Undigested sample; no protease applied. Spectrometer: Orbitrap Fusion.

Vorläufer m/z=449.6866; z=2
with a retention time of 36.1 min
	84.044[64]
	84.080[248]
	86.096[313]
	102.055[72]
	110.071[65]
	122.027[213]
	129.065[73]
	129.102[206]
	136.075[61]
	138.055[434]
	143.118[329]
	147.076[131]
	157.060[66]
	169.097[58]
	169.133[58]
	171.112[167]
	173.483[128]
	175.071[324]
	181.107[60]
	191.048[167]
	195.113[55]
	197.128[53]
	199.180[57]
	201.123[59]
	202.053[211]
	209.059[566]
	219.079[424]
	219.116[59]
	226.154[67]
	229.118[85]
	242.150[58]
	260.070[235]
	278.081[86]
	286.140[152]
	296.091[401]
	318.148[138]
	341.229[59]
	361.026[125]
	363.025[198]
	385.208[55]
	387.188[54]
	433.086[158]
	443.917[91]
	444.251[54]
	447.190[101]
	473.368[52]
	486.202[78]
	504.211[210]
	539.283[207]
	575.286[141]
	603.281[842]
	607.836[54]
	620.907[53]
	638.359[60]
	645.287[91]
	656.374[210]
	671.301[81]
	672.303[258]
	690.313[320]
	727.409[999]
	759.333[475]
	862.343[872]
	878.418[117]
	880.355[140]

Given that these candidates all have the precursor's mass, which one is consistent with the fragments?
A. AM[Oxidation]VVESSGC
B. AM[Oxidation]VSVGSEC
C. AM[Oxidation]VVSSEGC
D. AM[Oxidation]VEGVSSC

Choice D (AM[Oxidation]VEGVSSC).

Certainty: confident
Ions assigned: 603.281 = b6; 209.059 = y2; 759.333 = b8-H2O; 219.079 = b2; 296.091 = y3; 690.313 = b7; 672.303 = b7-H2O; 122.027 = y1; 504.211 = b5; 539.283 = b6-CH4SO; 191.048 = y2-H2O; 286.140 = internal-VEG; 575.286 = a6; 318.148 = b3; 447.190 = b4; 278.081 = y3-H2O; 486.202 = b5-H2O; 102.055 = immonium E; 84.044 = immonium E-H2O; 385.208 = internal-VEGV